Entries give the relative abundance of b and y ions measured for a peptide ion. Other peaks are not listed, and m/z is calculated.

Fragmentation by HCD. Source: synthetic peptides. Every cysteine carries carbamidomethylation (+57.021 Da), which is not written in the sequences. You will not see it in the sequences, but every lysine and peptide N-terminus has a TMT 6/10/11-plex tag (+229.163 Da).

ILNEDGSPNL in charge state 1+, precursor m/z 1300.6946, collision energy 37
<peaks>
246.145  5 (y2)
343.198  16 (y3)
343.254  100 (b1)
430.230  1 (y4)
456.338  49 (b2)
570.381  34 (b3)
699.424  18 (b4)
814.451  51 (b5)
871.472  25 (b6)
958.504  17 (b7)
1169.600  3 (b9)
</peaks>

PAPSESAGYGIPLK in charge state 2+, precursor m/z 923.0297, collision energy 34
<peaks>
327.223  2 (b1)
376.276  37 (y1)
398.260  53 (b2)
489.360  3 (y2)
495.313  1 (b3)
582.345  3 (b4)
586.413  100 (y3)
699.497  4 (y4)
711.387  9 (b5)
756.518  7 (y5)
798.419  5 (b6)
869.457  5 (b7)
919.581  2 (y6)
926.478  6 (b8)
976.603  4 (y7)
1047.640  2 (y8)
1089.541  5 (b9)
1134.672  3 (y9)
1146.563  14 (b10)
1259.647  14 (b11)
1447.799  5 (y12)
1469.784  1 (b13)
</peaks>

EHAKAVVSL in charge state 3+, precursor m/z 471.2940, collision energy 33
<peaks>
132.102  21 (y1)
219.134  57 (y2)
248.639  25 (b2++)
284.158  14 (b3++)
359.213  7 (b1)
462.787  29 (b4++)
496.272  11 (b2)
498.306  75 (b5++)
547.840  100 (b6++)
597.374  39 (b7++)
640.890  11 (b8++)
</peaks>

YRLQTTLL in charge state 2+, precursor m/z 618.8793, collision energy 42
<peaks>
132.102  39 (y1)
245.186  43 (y2)
393.234  35 (b1)
395.742  43 (b4++)
446.266  49 (b5++)
496.790  100 (b6++)
549.335  22 (b2)
553.332  38 (b7++)
662.419  51 (b3)
790.477  12 (b4)
844.525  6 (y7)
891.525  9 (b5)
992.573  22 (b6)
</peaks>

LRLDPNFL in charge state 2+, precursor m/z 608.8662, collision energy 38
<peaks>
132.102  1 (y1)
279.170  4 (y2)
343.254  2 (b1)
364.237  100 (b4++)
412.763  1 (b5++)
469.785  12 (b6++)
490.266  4 (y4)
499.355  1 (b2)
543.319  5 (b7++)
727.466  13 (b4)
938.562  5 (b6)
</peaks>

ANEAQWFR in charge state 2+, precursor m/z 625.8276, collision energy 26
<peaks>
175.119  100 (y1)
301.207  32 (b1)
322.187  13 (y2)
508.267  24 (y3)
544.293  66 (b3)
615.330  31 (b4)
707.362  64 (y5)
743.389  99 (b5)
929.468  77 (b6)
950.448  36 (y7)
1076.536  71 (b7)
</peaks>

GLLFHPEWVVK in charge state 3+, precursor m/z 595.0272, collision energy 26
<peaks>
376.276  23 (y1)
380.750  3 (y4++)
399.247  28 (b5++)
447.774  3 (b6++)
475.344  43 (y2)
493.797  100 (y6++)
512.295  51 (b7++)
513.360  4 (b3)
562.327  3 (y7++)
574.413  33 (y3)
605.335  29 (b8++)
635.861  1 (y8++)
654.869  29 (b9++)
660.428  33 (b4)
704.403  7 (b10++)
760.492  45 (y4)
797.487  75 (b5)
889.534  7 (y5)
986.587  22 (y6)
1023.582  1 (b7)
</peaks>